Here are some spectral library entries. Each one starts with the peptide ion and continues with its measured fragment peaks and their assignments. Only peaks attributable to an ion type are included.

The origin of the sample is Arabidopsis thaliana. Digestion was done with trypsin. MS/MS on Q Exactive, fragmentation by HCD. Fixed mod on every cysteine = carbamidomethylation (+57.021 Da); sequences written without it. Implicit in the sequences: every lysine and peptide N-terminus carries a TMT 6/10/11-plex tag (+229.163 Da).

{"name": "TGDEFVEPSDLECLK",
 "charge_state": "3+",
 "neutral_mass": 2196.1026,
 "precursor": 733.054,
 "peak_mz": [230.174, 376.282, 120.083, 779.391, 632.317, 300.123, 649.401, 489.369, 878.459, 1007.507, 503.278, 282.113, 751.400, 778.449, 850.476, 133.046, 891.529, 331.225, 604.321],
 "relInt": [999, 722, 588, 452, 389, 299, 289, 273, 239, 231, 213, 125, 114, 114, 76, 71, 62, 55, 55],
 "label": ["whole tag", "y1", "Imm-F", "b5", "b4", "internal PSD", "y3", "y2", "b6", "b7", "b3", "internal PSD-H2O", "a5", "y4", "a6", "Imm-C(cam)", "y5", "b1", "a4"]}
Confidence in the match: 0.99

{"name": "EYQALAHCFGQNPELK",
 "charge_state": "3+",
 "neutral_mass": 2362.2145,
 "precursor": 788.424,
 "peak_mz": [110.073, 905.504, 715.464, 721.381, 834.467, 230.173, 376.281, 489.367, 650.345, 829.511, 522.286, 521.787, 1014.587, 601.804, 618.413, 298.101, 1161.658, 280.115, 1042.565, 825.399, 704.351, 359.216, 703.846, 806.476, 209.107, 181.112, 358.236, 693.386, 767.880, 1321.693, 133.045, 675.842, 824.909, 940.541, 675.333, 600.401, 877.515, 227.106, 308.110, 136.078, 369.138, 365.135, 812.487, 957.576],
 "relInt": [999, 754, 668, 513, 511, 308, 268, 240, 204, 174, 167, 166, 142, 140, 78, 77, 73, 70, 66, 64, 63, 61, 60, 59, 58, 57, 54, 53, 53, 51, 49, 44, 43, 43, 39, 38, 38, 37, 37, 36, 34, 34, 34, 33],
 "label": ["Imm-H", "b6", "y4", "b4", "b5", "whole tag", "y1", "y2", "b3", "y5", "b2", "b7 2+", "y7", "b8 2+", "y3", "internal HC", "y8", "internal CF-CO", "b7", "b12 2+ isotope", "b4-NH3", "b1", "b10 2+", "a5", "internal AH", "internal AH-CO", "y4 2+", "a4", "b11 2+", "y9", "Imm-C(cam)", "b9 2+ isotope", "b12 2+", "y6-NH3", "b9 2+", "y3-H2O", "a6", "internal PE", "internal CF", "Imm-Y", "internal AHC", "internal CFG", "y5-NH3", "y6"]}
Confidence in the match: 0.99

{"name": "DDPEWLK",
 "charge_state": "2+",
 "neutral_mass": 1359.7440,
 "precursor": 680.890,
 "peak_mz": [460.231, 230.174, 376.282, 901.546, 345.203, 489.368, 675.448, 686.330, 159.094, 672.383, 413.190, 985.507, 658.326],
 "relInt": [999, 661, 413, 275, 265, 195, 135, 133, 67, 53, 53, 39, 38],
 "label": ["b2", "whole tag", "y1", "y5", "b1", "y2", "y3", "b4", "Imm-W", "precursor-NH3 2+", "internal PEW", "b6", "a4"]}
Confidence in the match: 0.99